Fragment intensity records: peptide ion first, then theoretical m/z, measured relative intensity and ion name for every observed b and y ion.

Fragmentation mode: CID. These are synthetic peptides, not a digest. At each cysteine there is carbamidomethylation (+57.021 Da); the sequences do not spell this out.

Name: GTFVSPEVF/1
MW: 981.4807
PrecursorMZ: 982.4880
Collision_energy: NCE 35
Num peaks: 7
491.250 629 y4+
492.245 60 b5+
578.282 220 y5+
677.350 40 y6+
718.341 130 b7+
817.409 999 b8+
824.419 40 y7+

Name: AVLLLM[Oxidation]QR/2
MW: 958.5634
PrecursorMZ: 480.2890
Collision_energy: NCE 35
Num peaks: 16
171.113 120 b2+
175.119 140 y1+
282.152 10 y4++
284.197 320 b3+
303.178 110 y2+
338.694 200 y5++
395.236 999 y6++
397.281 340 b4+
444.770 90 y7++
450.213 460 y3+
510.365 190 b5+
563.297 649 y4+
657.400 80 b6+
676.381 410 y5+
785.459 70 b7+
789.465 250 y6+

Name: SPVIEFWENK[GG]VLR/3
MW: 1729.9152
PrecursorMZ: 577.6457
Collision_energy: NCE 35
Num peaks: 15
185.092 125 b2+
284.160 250 b3+
288.203 250 y2+
387.271 375 y3+
397.245 125 b4+
526.287 125 b5+
529.791 250 y7++
603.325 375 y8++
629.409 125 y4+
667.846 624 y9++
673.356 250 b6+
724.388 999 y10++
743.452 375 y5+
773.922 749 y11++
872.495 125 y6+

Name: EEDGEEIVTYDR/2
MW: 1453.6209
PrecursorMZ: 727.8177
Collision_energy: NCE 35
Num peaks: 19
259.092 20 b2+
290.146 80 y2+
431.141 40 b4+
453.209 230 y3+
554.257 999 y4+
560.183 50 b5+
598.775 50 y10++
653.325 789 y5+
689.226 60 b6+
766.409 330 y6+
802.310 130 b7+
895.452 320 y7+
901.379 210 b8+
1002.426 60 b9+
1024.495 20 y8+
1081.516 60 y9+
1165.490 30 b10+
1196.543 120 y10+
1280.516 10 b11+

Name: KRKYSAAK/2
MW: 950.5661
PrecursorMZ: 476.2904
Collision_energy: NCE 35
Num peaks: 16
147.113 275 y1+
218.150 275 y2+
289.187 150 y3+
332.200 337 b5++
367.719 387 b6++
376.219 50 y4+
403.238 225 b7++
412.243 137 y7++
413.298 62 b3+
539.282 25 y5+
576.362 450 b4+
663.394 450 b5+
667.377 37 y6+
734.431 662 b6+
805.468 999 b7+
823.478 212 y7+

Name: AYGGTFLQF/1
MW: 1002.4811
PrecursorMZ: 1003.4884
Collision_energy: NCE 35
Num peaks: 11
294.145 38 y2+
407.229 25 y3+
450.198 13 b5+
554.297 63 y4+
597.267 164 b6+
655.345 25 y5+
710.351 480 b7+
712.366 38 y6+
769.388 316 y7+
838.409 999 b8+
932.451 25 y8+

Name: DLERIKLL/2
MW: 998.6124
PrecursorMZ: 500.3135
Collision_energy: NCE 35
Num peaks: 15
229.118 40 b2+
245.186 150 y2+
321.737 20 y5++
373.281 50 y3+
378.224 20 b6++
386.258 50 y6++
434.766 999 b7++
442.800 300 y7++
486.365 20 y4+
514.262 60 b4+
627.346 120 b5+
642.466 60 y5+
755.441 480 b6+
771.509 100 y6+
868.525 40 b7+

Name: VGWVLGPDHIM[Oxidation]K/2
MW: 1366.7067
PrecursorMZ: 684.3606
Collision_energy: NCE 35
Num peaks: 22
294.148 40 y2+
343.176 260 b3+
407.232 40 y3+
442.245 160 b4+
463.742 10 y8++
481.248 10 b9++
513.276 60 y9++
537.790 20 b10++
544.291 90 y4+
555.329 220 b5+
606.316 140 y10++
611.308 20 b11++
612.350 120 b6+
634.826 40 y11++
756.371 330 y6+
813.392 999 y7+
824.430 30 b8+
926.476 529 y8+
961.489 50 b9+
1025.545 120 y9+
1074.573 90 b10+
1221.609 70 b11+

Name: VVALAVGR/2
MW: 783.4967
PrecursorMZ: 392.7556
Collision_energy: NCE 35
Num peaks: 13
175.119 102 y1+
199.144 254 b2+
232.140 102 y2+
270.181 119 b3+
331.209 169 y3+
343.221 660 y7++
383.265 999 b4+
454.302 186 b5+
515.330 237 y5+
553.371 102 b6+
586.367 102 y6+
610.392 51 b7+
685.436 85 y7+

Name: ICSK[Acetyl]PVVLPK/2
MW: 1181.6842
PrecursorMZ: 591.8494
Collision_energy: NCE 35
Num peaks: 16
244.166 150 y2+
274.122 250 b2+
357.250 250 y3+
361.154 30 b3+
455.292 30 y8++
456.318 40 y4+
531.260 120 b4+
535.307 320 y9++
652.439 519 y6+
727.381 30 b6+
822.545 110 y7+
826.449 210 b7+
909.577 999 y8+
939.533 170 b8+
1036.586 10 b9+
1069.607 20 y9+

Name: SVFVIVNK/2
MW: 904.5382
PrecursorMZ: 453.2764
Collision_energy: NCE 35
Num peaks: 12
187.108 260 b2+
261.156 30 y2+
334.176 80 b3+
360.224 280 y3+
409.760 40 y7++
433.245 90 b4+
473.308 120 y4+
546.329 60 b5+
572.377 140 y5+
645.397 30 b6+
719.445 999 y6+
759.440 20 b7+

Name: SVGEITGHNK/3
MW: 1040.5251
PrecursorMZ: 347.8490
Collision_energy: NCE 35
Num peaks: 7
147.113 20 y1+
187.108 100 b2+
335.188 20 y6++
399.709 10 y7++
428.220 999 y8++
477.754 20 y9++
486.256 10 b5+

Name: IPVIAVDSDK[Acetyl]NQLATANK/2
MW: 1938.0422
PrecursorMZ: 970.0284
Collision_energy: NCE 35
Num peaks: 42
310.213 140 b3+
332.193 110 y3+
423.297 90 b4+
433.241 420 y4+
494.334 200 b5+
504.278 350 y5+
593.402 230 b6+
597.822 20 b11++
616.318 10 y11++
617.362 240 y6+
661.851 80 b12++
673.831 20 y12++
708.429 320 b7+
718.393 100 b13++
723.365 20 y13++
745.420 110 y7+
753.912 30 b14++
795.461 100 b8+
804.436 20 b15++
815.426 140 y15++
839.954 20 b16++
859.463 290 y8+
864.960 10 y16++
896.976 50 b17++
910.488 180 b9+
913.486 80 y17++
1029.569 240 y9+
1080.594 120 b10+
1144.596 230 y10+
1194.636 90 b11+
1231.628 569 y11+
1322.695 180 b12+
1346.655 999 y12+
1435.779 210 b13+
1445.723 440 y13+
1506.816 250 b14+
1516.760 460 y14+
1607.864 50 b15+
1629.844 120 y15+
1678.901 70 b16+
1728.913 30 y16+
1792.944 20 b17+